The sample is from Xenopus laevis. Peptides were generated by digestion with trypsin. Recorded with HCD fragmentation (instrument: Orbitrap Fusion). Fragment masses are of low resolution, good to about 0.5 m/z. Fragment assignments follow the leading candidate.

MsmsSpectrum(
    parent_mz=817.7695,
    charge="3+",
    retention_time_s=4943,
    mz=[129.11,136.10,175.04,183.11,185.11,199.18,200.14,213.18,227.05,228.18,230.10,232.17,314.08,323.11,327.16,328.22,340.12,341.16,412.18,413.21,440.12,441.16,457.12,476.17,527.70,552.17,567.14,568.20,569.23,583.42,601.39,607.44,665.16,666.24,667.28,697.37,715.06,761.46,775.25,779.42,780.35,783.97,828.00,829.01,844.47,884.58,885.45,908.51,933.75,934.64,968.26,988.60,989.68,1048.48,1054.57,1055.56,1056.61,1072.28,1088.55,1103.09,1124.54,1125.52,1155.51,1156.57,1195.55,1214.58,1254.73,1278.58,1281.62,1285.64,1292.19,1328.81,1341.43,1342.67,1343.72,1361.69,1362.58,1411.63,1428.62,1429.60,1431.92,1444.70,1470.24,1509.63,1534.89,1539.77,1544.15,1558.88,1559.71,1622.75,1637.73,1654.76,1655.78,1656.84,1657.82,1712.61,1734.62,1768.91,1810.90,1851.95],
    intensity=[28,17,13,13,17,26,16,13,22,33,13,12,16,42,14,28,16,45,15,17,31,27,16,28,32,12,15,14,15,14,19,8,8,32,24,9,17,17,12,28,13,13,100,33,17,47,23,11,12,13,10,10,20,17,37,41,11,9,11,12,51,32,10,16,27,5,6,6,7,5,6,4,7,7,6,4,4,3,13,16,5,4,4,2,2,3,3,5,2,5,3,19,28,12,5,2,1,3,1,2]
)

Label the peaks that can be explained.
569.23 (y4), 697.37 (y5), 844.47 (y6), 1054.57 (y8), 527.70 (y8++), 1155.51 (y9), 1428.62 (y12), 715.06 (y12++), 1654.76 (y14), 828.00 (y14++), 884.58 (y15++), 775.25 (y20+++), 230.10 (b2), 457.12 (b4), 129.11 (y1-H2O), 1411.63 (y12-NH3), 1539.77 (y13-H2O), 1637.73 (y14-NH3), 213.18 (b2-NH3), 340.12 (b3-H2O), 341.16 (b3-NH3), 440.12 (b4-NH3), 567.14 (b5-H2O), 1278.58 (b12-H2O), 779.42 (y13++ or b7-H2O)

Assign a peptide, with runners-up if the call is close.
QTQVQVLPESGETPLFKQFFK
Match confidence: 99%
Could also be: none

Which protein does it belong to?
Gelsolin (gsn, P14885), residues 10 to 30 (shared; other genes: 1).

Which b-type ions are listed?
b2 and b4.

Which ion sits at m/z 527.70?
The peak at m/z 527.70 comes from y8++, that is, the last 8 residues (PLFKQFFK), charge 2+.

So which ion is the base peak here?
At m/z 828.00: y14++, corresponding to the last 14 residues (PESGETPLFKQFFK), charge 2+.